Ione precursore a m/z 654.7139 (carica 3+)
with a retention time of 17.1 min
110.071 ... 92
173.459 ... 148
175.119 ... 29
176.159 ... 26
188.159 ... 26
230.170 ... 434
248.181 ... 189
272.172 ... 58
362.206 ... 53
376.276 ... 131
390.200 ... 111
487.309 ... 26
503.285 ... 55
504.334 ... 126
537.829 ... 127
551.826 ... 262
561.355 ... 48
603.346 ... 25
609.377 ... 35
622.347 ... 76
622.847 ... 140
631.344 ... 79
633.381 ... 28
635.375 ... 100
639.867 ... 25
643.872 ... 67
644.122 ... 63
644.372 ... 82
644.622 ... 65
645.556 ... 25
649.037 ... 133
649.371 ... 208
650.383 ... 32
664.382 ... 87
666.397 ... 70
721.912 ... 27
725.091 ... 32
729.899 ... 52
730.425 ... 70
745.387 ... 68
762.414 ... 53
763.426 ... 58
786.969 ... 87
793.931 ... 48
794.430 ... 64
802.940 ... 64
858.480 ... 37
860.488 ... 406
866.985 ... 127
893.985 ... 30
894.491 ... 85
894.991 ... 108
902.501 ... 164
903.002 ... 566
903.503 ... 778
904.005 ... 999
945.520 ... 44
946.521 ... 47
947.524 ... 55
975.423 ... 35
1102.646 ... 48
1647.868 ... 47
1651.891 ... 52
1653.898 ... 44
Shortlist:
* [+229.1629]-C[+57.0215]LQNK[+229.1629]PQMQK[+229.1629] 0.99
Mods: a TMT 6/10/11-plex tag on the N-terminus, carbamidomethylation on C1, a TMT 6/10/11-plex tag on K5 and a TMT 6/10/11-plex tag on K10 | Precursor mass error: +2.0 ppm | Backbone bonds with an ion: 9 of 9 | Species: Homo sapiens | Order not fixed by the main ion series: none
Peak identities: y1+ (376.276), y2+ (504.334), y3+ (635.375), y4+ (763.426), y5+ (860.488), y6++ (609.377), y7++ (666.397), y8++ (730.425), y9++ (786.969), b1+ (390.200), b2+ (503.285), b3+ (631.344), b4+ (745.387), b5+ (1102.646), b5++ (551.826), b7++ (664.382), b8++ (729.899), b9++ (793.931), y2-NH3+ (487.309), y8-NH3++ (721.912), a1+ (362.206), a3+ (603.346), parent-NH3+++ (649.037), whole tag (230.170), parent-NH3+++ M+1 (649.371), b9++ M+1 (794.430)

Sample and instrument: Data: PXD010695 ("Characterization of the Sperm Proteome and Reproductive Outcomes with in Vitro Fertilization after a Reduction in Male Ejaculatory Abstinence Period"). Sample source (organism): Homo sapiens. Experimental condition: material: sperm from semen; clinical group: normal. The proteins were cleaved with trypsin. Instrument = Orbitrap Fusion; fragmentation = HCD.